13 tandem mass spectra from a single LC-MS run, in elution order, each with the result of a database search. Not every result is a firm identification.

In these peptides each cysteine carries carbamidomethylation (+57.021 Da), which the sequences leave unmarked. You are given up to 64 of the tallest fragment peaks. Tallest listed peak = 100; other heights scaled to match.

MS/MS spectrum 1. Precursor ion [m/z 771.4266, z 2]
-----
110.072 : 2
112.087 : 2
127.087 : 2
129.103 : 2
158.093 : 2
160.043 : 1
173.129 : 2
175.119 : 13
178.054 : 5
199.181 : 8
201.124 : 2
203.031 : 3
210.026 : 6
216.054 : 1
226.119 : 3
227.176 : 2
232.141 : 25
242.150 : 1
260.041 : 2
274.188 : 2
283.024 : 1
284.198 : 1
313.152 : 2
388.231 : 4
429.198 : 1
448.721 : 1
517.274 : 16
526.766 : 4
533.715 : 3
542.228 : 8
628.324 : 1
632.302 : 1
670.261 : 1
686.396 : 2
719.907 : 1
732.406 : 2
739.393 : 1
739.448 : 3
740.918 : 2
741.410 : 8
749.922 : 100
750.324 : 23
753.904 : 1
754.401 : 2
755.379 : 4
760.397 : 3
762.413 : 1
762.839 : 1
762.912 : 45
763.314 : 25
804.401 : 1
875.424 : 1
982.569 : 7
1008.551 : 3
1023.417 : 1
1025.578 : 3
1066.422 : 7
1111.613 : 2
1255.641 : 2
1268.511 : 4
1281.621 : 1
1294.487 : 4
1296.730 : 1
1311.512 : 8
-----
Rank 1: [Carbamyl]-LIGALRDKDENVR, probability 0.80
Measured neutral mass: 1540.839 Da
Peak labels: imm. R-NH3 = 112.087, a1 = 129.103, y1-NH3 = 158.093, y1 = 175.119, int IGA = 242.150, y2 = 274.188, y3 = 388.231, y4 = 517.274, y11-NH3(2+) = 628.324, y5 = 632.302, y6 = 760.397, p-H2O(2+) = 762.413, p-NH3(2+) = 762.912, y7 = 875.424, b9-NH3 = 1008.551, b9 = 1025.578, y11-NH3 = 1255.641

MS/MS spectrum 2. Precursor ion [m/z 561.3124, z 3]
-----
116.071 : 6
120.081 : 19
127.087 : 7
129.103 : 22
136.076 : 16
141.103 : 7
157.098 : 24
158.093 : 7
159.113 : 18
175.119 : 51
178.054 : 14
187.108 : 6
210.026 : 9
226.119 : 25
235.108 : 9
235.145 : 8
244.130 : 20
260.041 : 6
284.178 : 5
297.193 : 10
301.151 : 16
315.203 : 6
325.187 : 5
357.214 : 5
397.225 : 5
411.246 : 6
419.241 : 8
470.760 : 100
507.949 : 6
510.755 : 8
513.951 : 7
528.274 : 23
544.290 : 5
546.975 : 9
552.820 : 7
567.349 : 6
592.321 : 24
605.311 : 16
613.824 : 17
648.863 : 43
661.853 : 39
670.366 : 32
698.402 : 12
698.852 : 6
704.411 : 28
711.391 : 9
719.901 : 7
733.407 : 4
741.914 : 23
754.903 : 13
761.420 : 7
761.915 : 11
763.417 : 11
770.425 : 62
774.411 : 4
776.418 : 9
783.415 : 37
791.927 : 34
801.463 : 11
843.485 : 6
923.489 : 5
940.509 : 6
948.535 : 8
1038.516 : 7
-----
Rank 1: VGSVLK[Carbamyl]DFPERHVR, probability 0.90
Molecular formula: C74H120N24O21; Intensity explained: 59%; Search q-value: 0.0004; Measured neutral mass: 1680.915 Da
Peak labels: imm. F = 120.081, a2 = 129.103, b2 = 157.098, y1-NH3 = 158.093, int SV-CO = 159.113, y1 = 175.119, int SV = 187.108, b3-H2O = 226.119, b3 = 244.130, y4(2+) = 284.178, b4-H2O = 325.187, int GSVL = 357.214, y6(2+) = 397.225, y3 = 411.246, y7(2+) = 470.760, y8(2+) = 528.274, y4 = 567.349, y9-NH3(2+) = 605.311, y9(2+) = 613.824, y10-NH3(2+) = 661.853, y10(2+) = 670.366, y11-NH3(2+) = 711.391, y11(2+) = 719.901, y12-NH3(2+) = 754.903, y12(2+) = 763.417, y6-NH3 = 776.418, y13-NH3(2+) = 783.415, y13(2+) = 791.927, y7-NH3 = 923.489, y7 = 940.509, y8-NH3 = 1038.516

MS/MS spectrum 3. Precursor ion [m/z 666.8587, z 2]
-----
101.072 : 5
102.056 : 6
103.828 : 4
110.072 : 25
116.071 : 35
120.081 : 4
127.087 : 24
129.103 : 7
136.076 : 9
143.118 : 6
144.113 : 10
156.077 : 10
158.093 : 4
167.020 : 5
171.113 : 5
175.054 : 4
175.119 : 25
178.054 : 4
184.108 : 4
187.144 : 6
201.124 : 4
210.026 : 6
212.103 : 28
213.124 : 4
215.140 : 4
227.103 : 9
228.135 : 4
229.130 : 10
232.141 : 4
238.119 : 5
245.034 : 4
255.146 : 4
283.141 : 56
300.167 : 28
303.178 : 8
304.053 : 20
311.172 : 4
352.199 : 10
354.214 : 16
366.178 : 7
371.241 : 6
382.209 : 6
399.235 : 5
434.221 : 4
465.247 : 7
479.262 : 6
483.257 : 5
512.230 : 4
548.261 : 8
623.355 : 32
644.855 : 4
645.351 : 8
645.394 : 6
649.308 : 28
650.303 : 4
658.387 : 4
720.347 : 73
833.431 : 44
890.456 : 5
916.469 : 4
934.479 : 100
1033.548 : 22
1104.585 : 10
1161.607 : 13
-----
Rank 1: K[Carbamyl]GAVTIATNMAGR, probability 0.50; else [Carbamyl]-KGAVTIATNMAGR, probability 0.40
Localization is not certain.
Measured neutral mass: 1331.703 Da
Peak labels for the first candidate: int AV-CO = 143.118, a1 = 144.113, y1-NH3 = 158.093, int AV = 171.113, y1 = 175.119, int TI-CO = 187.144, int VT = 201.124, b2-NH3 = 212.103, int TI = 215.140, int GAV = 228.135, b2 = 229.130, y2 = 232.141, b3-NH3 = 283.141, b3 = 300.167, y3 = 303.178, a4 = 371.241, b4-NH3 = 382.209, b4 = 399.235, y4 = 434.221, b5-NH3 = 483.257, y5 = 548.261, y6 = 649.308, y7 = 720.347, y8 = 833.431, y9-H2O = 916.469, y9 = 934.479, y10 = 1033.548, y11 = 1104.585, y12 = 1161.607

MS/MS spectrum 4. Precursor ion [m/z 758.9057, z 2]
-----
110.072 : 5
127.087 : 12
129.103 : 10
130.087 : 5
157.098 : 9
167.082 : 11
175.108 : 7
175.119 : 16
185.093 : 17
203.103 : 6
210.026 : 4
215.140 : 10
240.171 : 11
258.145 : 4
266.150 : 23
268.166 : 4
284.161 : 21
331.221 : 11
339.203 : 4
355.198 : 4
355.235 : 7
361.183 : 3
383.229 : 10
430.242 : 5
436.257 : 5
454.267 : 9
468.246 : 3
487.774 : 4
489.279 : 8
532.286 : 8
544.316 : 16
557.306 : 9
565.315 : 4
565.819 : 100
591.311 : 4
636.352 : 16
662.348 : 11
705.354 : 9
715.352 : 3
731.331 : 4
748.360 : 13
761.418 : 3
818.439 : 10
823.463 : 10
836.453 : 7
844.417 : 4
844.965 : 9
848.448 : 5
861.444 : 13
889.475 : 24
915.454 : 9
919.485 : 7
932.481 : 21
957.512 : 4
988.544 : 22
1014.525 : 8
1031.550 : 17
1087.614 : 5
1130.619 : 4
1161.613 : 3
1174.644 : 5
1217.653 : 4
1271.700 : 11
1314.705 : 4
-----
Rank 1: TTPSVVAITDK[Carbamyl]GER, probability 0.85
Molecular formula: C63H109N19O24; Intensity explained: 52%; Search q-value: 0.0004; Measured neutral mass: 1515.797 Da
Peak labels: a2 = 175.108, y1 = 175.119, b2-H2O = 185.093, b2 = 203.103, int IT = 215.140, int PSV-H2O = 266.150, int PSV = 284.161, y3 = 361.183, int PSVV = 383.229, int PSVVA = 454.267, b5-H2O = 468.246, y4 = 532.286, y10-NH3(2+) = 557.306, y10(2+) = 565.819, y6-NH3 = 731.331, y6 = 748.360, y7-NH3 = 844.417, y7 = 861.444, y8-NH3 = 915.454, y8 = 932.481, y9-NH3 = 1014.525, y9 = 1031.550, y10 = 1130.619, y11 = 1217.653, y12 = 1314.705

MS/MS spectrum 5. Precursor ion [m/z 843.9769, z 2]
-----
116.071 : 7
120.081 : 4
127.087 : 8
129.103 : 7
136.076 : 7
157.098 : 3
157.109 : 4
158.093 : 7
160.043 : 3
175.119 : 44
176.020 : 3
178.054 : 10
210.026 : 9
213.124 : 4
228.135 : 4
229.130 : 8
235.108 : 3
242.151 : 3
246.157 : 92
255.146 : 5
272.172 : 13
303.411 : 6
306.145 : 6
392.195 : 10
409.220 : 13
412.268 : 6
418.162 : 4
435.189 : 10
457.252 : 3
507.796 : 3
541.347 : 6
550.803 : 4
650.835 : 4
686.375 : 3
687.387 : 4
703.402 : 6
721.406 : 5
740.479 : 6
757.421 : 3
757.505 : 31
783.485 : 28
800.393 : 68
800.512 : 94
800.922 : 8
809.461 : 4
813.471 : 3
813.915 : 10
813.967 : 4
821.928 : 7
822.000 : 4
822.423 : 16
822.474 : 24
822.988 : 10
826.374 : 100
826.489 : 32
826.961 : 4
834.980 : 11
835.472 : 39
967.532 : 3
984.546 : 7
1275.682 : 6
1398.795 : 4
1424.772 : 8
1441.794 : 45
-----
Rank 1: [Carbamyl]-IVRGPHPQTAILDAR, probability 0.35
Measured neutral mass: 1685.939 Da
Peak labels: a1 = 129.103, b1 = 157.098, y1-H2O = 157.109, y1-NH3 = 158.093, y1 = 175.119, y2-NH3 = 229.130, y2 = 246.157, b3 = 412.268, b10(2+) = 550.803, b6-NH3 = 686.375, b6 = 703.402, b13(2+) = 721.406, y14-NH3(2+) = 757.421, y9-NH3 = 967.532, y9 = 984.546, y12 = 1275.682, b13-NH3 = 1424.772, b13 = 1441.794

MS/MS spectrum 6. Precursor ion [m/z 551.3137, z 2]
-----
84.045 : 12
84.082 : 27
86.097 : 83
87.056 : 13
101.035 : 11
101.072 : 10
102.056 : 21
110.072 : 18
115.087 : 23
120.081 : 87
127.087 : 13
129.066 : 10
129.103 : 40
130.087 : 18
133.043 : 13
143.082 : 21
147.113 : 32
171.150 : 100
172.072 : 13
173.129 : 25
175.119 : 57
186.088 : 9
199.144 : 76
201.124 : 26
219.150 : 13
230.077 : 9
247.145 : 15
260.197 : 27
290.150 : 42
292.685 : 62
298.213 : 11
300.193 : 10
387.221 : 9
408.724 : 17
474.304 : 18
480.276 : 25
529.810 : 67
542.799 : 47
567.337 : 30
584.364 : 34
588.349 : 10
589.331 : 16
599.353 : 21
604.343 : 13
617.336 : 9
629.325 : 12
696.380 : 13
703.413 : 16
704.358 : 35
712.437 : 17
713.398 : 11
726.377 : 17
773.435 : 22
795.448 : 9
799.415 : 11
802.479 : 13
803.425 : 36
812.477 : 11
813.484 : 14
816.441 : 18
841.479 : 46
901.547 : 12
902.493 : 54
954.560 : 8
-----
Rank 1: [Carbamyl]-VFVEPGRVR, probability 0.85
Molecular formula: C49H80N16O13; Intensity explained: 30%; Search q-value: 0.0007; Measured neutral mass: 1100.613 Da
Peak labels: imm. E-H2O = 84.045, imm. E = 102.056, a1 = 115.087, imm. F = 120.081, b1 = 143.082, y1 = 175.119, b2 = 290.150, y5(2+) = 292.685, y8(2+) = 480.276, p-NH3(2+) = 542.799, y5-NH3 = 567.337, y5 = 584.364, y6-NH3 = 696.380, y7-NH3 = 795.448, y7 = 812.477

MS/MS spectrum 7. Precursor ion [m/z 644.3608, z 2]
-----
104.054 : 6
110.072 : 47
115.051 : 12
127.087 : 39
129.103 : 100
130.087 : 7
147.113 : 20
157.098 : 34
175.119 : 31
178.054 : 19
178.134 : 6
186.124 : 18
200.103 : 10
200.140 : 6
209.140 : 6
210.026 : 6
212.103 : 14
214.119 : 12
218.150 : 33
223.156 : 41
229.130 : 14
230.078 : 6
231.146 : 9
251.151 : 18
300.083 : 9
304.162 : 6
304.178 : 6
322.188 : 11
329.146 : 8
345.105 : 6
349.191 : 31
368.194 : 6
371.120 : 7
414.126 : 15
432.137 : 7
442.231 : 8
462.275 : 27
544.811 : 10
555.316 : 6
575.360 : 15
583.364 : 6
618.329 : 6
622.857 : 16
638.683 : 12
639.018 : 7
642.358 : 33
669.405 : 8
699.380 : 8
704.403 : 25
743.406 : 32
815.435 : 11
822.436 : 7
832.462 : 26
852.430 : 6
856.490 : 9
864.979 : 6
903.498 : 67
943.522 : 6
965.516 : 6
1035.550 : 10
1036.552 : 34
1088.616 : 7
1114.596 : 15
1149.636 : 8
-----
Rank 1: GVGK[Carbamyl]AQEILMAK, probability 0.80; else [Carbamyl]-GVGKAQEILMAK, probability 0.10
Localization is not certain.
Measured neutral mass: 1286.707 Da
Peak labels for the first candidate: imm. M = 104.054, a2 = 129.103, y1-NH3 = 130.087, y1 = 147.113, b2 = 157.098, a3 = 186.124, int AQ = 200.103, y2-H2O = 200.140, b3 = 214.119, y2 = 218.150, int GK[Carbamyl] = 229.130, int AQE = 329.146, y3 = 349.191, b4-NH3 = 368.194, int AQEI = 442.231, y4 = 462.275, y5 = 575.360, y6 = 704.403, y7-NH3 = 815.435, y7 = 832.462, y8 = 903.498, y10-NH3 = 1114.596

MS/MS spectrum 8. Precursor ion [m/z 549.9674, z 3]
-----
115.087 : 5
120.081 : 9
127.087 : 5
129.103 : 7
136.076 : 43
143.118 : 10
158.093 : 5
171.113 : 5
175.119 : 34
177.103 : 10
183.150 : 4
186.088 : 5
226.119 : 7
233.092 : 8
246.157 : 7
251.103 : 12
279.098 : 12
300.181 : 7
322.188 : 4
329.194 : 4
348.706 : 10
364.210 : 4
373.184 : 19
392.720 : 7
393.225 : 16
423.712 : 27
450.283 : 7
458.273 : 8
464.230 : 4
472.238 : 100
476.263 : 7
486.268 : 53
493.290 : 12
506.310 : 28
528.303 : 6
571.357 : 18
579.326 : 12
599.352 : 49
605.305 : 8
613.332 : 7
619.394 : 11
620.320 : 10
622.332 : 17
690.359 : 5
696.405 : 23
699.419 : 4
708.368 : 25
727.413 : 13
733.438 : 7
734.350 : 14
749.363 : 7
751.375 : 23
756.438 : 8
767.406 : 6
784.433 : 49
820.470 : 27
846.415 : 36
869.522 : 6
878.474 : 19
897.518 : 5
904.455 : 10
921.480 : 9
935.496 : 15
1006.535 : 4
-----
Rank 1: RSEIIQGLEEFK[Carbamyl]R, probability 0.90
Molecular formula: C71H118N22O23; Intensity explained: 43%; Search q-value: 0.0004; Measured neutral mass: 1646.880 Da
Peak labels: imm. F = 120.081, y1-NH3 = 158.093, y1 = 175.119, b5(2+) = 300.181, y2-NH3 = 329.194, b6(2+) = 364.210, b3 = 373.184, b7(2+) = 392.720, a4 = 458.273, y3-NH3 = 476.263, b4 = 486.268, y3 = 493.290, a5 = 571.357, b5 = 599.352, y4-NH3 = 605.305, y4 = 622.332, a6 = 699.419, b6 = 727.413, y5-NH3 = 734.350, y5 = 751.375, a7 = 756.438, b7-NH3 = 767.406, b7 = 784.433, a8 = 869.522, b8 = 897.518, y7-NH3 = 904.455, y7 = 921.480

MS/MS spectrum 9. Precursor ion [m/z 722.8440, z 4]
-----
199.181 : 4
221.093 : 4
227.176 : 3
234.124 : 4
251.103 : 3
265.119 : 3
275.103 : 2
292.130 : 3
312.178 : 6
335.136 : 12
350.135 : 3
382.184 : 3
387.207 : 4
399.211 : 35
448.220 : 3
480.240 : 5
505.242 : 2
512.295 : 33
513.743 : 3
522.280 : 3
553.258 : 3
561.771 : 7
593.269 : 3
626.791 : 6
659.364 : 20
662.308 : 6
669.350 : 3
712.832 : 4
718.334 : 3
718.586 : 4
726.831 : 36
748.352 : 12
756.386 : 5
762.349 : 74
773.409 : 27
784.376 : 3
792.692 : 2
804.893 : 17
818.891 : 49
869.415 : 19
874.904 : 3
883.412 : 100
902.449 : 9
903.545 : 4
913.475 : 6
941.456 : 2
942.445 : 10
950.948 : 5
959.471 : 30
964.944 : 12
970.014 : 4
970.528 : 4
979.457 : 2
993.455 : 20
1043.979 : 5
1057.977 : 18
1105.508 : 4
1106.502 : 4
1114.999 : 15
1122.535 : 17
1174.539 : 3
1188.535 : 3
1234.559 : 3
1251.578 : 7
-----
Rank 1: SGRYENYRPEAEAIEYGENFISHR selected as M+1, probability 0.99
Molecular formula: C126H183N37O42; Intensity explained: 81%; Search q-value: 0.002; Measured neutral mass: 2887.347 Da (M+1 peak)
Peak labels: int YG = 221.093, y2 = 312.178, int EYG = 350.135, y3-NH3 = 382.184, y6(2+) = 387.207, y3 = 399.211, y8(2+) = 480.240, y4 = 512.295, b8(2+) = 513.743, b9-H2O(2+) = 553.258, y9(2+) = 561.771, b5 = 593.269, b10(2+) = 626.791, y5 = 659.364, b11(2+) = 662.308, p-NH3(4+) = 718.334, p-NH3(4+) iso1 = 718.586, b12(2+) = 726.831, y6-NH3 = 756.386, b13(2+) = 762.349, y6 = 773.409, b20(3+) = 792.692, b14(2+) = 818.891, b15-NH3(2+) = 874.904, b15(2+) = 883.412, y7 = 902.449, y8-H2O = 941.456, y8-NH3 = 942.445, y8 = 959.471, b16(2+) = 964.944, b17(2+) = 993.455, b18(2+) = 1057.977, b9-NH3 = 1106.502, b19(2+) = 1114.999, y9 = 1122.535, b20(2+) = 1188.535, b10-H2O = 1234.559, y10 = 1251.578

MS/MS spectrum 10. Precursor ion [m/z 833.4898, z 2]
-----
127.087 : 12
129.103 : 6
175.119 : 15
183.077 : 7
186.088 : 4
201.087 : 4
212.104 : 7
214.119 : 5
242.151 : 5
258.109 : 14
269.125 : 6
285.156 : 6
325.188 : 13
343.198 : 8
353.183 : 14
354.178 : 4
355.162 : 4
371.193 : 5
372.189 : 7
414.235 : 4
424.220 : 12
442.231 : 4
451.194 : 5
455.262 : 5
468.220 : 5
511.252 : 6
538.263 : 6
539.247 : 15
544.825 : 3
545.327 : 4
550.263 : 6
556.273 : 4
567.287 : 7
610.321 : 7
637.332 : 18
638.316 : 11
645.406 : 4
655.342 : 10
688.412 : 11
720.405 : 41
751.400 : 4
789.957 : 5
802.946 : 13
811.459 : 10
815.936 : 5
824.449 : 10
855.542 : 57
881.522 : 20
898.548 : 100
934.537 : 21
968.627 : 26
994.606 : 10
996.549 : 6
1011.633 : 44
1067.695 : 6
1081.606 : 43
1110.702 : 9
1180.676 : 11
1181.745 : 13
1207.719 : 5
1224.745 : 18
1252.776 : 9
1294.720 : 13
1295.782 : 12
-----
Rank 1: EAGLANVLPIGAITK[Carbamyl]R, probability 0.85
Molecular formula: C73H128N22O22; Intensity explained: 50%; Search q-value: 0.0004; Measured neutral mass: 1664.965 Da
Peak labels: y1 = 175.119, b2-H2O = 183.077, int AN = 186.088, b2 = 201.087, int NV = 214.119, int AGL = 242.151, b3 = 258.109, int ANV = 285.156, a4 = 343.198, b4-H2O = 353.183, b4 = 371.193, a5 = 414.235, b5-H2O = 424.220, b5 = 442.231, b6-H2O = 538.263, b6-NH3 = 539.247, b6 = 556.273, b7-H2O = 637.332, b7-NH3 = 638.316, b7 = 655.342, y6 = 688.412, b8-NH3 = 751.400, y8-NH3 = 881.522, y8 = 898.548, y9-NH3 = 994.606, y9 = 1011.633, y10 = 1110.702, y11-NH3 = 1207.719, y11 = 1224.745, y12 = 1295.782

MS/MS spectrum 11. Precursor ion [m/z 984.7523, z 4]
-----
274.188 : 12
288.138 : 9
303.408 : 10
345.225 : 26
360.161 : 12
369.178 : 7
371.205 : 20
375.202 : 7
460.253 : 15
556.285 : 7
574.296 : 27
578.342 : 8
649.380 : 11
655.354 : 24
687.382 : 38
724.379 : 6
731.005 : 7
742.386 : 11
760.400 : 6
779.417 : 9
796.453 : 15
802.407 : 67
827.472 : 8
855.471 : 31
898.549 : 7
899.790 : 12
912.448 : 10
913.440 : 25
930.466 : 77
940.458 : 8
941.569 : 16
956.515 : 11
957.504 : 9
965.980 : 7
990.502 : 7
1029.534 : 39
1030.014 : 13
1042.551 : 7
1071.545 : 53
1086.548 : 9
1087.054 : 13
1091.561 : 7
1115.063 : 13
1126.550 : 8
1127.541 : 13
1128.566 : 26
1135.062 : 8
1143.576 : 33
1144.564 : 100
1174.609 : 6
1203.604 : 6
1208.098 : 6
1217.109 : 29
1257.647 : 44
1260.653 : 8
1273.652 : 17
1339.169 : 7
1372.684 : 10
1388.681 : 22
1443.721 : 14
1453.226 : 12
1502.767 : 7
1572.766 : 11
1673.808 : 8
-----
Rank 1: VRN[Deamidated]GQVSITDGPFAETKEQLGGFLMLDVQDLNDAVR selected as M+2, probability 0.90
Molecular formula: C170H273N47O58S; Intensity explained: 85%; Measured neutral mass: 3934.980 Da (M+2 peak)
Peak labels: y2 = 274.188, y3 = 345.225, int MLD = 360.161, b3 = 371.205, int LGGF = 375.202, y4 = 460.253, b5 = 556.285, y5 = 574.296, b6 = 655.354, y6 = 687.382, b7-H2O = 724.379, b7 = 742.386, y7 = 802.407, a8 = 827.472, b8 = 855.471, y8-H2O = 912.448, y8-NH3 = 913.440, y8 = 930.466, b9 = 956.515, b18(2+) = 965.980, y9 = 1029.534, b19(2+) = 1030.014, b10 = 1071.545, b20(2+) = 1086.548, b20(2+) iso1 = 1087.054, b21(2+) = 1115.063, y10-H2O = 1126.550, y10-NH3 = 1127.541, b11 = 1128.566, b22-NH3(2+) = 1135.062, b22(2+) = 1143.576, y10 = 1144.564, b23-H2O(2+) = 1208.098, b23(2+) = 1217.109, y11 = 1257.647, b24(2+) = 1273.652, b25(2+) = 1339.169, b13 = 1372.684, y12 = 1388.681, b14 = 1443.721, b27(2+) = 1453.226, b28(2+) = 1502.767, b15 = 1572.766, b16 = 1673.808

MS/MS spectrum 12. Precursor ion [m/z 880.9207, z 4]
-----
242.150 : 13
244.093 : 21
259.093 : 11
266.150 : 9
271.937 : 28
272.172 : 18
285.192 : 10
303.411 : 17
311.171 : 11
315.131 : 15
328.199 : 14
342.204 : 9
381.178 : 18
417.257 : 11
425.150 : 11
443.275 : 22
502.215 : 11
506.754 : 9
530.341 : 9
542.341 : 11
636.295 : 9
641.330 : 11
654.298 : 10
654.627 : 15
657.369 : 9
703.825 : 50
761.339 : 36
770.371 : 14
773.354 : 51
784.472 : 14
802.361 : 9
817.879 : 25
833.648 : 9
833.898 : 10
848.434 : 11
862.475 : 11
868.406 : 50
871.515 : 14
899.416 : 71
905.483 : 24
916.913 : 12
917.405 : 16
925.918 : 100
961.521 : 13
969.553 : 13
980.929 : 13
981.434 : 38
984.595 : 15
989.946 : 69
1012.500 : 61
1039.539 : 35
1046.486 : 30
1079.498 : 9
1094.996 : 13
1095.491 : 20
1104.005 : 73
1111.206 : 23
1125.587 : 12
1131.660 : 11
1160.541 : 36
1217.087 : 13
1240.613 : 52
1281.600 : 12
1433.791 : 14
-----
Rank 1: TSPPADLFEEILDLQDTLDAYRAGDHSSETGR selected as M+1, probability 0.90
Molecular formula: C150H231N41O57; Intensity explained: 55%; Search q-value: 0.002; Measured neutral mass: 3519.654 Da (M+1 peak)
Peak labels: int LQ = 242.150, int QD = 244.093, int EE = 259.093, int PPA = 266.150, int ILD = 342.204, int PPAD = 381.178, y6 = 636.295, int PPADLF = 641.330, y13(2+) = 703.825, y14(2+) = 761.339, y7 = 773.354, y15(2+) = 817.879, y30(4+) = 833.648, y30(4+) iso1 = 833.898, y16(2+) = 868.406, y17-H2O(2+) = 916.913, y17-NH3(2+) = 917.405, y17(2+) = 925.918, y18-NH3(2+) = 981.434, y18(2+) = 989.946, y19(2+) = 1046.486, y20-H2O(2+) = 1094.996, y20-NH3(2+) = 1095.491, y20(2+) = 1104.005, y30(3+) = 1111.206, y21(2+) = 1160.541, y22(2+) = 1217.087, y23(2+) = 1281.600

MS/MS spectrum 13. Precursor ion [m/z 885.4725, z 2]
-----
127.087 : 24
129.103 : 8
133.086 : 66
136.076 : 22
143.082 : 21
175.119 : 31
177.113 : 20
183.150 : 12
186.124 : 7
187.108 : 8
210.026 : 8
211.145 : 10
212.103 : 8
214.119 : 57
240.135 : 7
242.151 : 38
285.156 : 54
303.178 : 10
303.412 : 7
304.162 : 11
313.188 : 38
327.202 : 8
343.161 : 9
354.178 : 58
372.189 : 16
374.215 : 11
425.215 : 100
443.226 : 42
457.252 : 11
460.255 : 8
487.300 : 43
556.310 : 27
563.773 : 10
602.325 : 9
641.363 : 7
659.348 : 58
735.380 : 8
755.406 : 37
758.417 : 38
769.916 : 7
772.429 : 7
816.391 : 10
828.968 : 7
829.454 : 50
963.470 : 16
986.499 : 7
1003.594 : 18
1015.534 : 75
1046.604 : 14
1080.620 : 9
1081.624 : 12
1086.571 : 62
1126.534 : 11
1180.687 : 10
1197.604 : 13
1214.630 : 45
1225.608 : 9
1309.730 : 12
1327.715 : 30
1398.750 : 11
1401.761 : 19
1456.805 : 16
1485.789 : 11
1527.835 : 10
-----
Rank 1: [Carbamyl]-AVASALQAWAVGDLAQR, probability 0.90
Molecular formula: C77H124N24O24; Intensity explained: 68%; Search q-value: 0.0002; Measured neutral mass: 1768.930 Da
Peak labels: y1 = 175.119, a2 = 186.124, b2 = 214.119, int LQ = 242.151, b3 = 285.156, y2 = 303.178, int ALQ = 313.188, int AVGD = 343.161, b4-H2O = 354.178, b4 = 372.189, y3 = 374.215, b5-H2O = 425.215, b5 = 443.226, y4 = 487.300, b6 = 556.310, y5 = 602.325, y6 = 659.348, b8 = 755.406, y7 = 758.417, y15-H2O(2+) = 769.916, y8 = 829.454, y9 = 1015.534, y10 = 1086.571, y11-NH3 = 1197.604, y11 = 1214.630, y12 = 1327.715, y13 = 1398.750, y14 = 1485.789

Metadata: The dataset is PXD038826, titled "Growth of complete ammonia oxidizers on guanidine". Sample species: Candidatus Nitrospira inopinata. The enzyme used for digestion was trypsin. Instrument and fragmentation method: Q Exactive HF, HCD.